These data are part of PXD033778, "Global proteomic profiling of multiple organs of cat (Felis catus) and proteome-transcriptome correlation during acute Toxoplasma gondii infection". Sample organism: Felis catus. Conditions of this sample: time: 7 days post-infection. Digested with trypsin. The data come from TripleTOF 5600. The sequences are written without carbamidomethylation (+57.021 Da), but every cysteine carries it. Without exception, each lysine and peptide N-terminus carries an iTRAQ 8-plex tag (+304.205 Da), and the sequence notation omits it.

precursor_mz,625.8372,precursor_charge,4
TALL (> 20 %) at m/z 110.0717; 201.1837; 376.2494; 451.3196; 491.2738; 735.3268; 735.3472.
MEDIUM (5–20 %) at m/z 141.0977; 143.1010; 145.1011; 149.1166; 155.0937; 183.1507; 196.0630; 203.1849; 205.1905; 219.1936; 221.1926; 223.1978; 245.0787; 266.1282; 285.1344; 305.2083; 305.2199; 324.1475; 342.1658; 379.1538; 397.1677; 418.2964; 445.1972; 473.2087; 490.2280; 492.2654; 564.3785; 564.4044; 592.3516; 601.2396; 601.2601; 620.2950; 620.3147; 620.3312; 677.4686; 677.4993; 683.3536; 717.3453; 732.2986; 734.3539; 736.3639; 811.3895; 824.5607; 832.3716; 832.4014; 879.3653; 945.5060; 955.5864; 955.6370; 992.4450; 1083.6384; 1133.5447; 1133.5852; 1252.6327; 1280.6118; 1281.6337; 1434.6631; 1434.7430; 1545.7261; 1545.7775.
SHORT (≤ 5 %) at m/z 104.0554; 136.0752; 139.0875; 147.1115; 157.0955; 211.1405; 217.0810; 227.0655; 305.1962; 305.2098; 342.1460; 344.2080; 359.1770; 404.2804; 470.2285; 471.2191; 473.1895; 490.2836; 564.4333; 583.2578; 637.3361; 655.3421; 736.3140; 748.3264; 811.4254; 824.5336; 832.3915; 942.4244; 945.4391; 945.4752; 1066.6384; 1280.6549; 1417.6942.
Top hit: ADEDPIMGFHQMFLLK
Confidence: secure
PTMs: only the fixed ones; Elemental formula: C100[13C]14H178N26[15N]2O30S2; Error: +3.3 ppm; Explained intensity: 43%; Backbone bonds with an ion: 14 of 15
Fragment assignments: imm M 104.06; imm H 110.07; internal DE-CO 217.08; internal DE-H2O 227.07; internal DE 245.08; internal FH 285.13; intact tag 305.21; b1 376.25; internal HQM 397.17; y1 451.32; b2 491.27; y2 564.40; b3 620.31; y3 677.50; b4-H2O 717.35; b4 735.35; y4 824.56; b5 832.40; b6 945.48; y5 955.59; y6-NH3 1066.64; y6 1083.64; b8 1133.54; b9 1280.61; b10 1417.69; b11 1545.73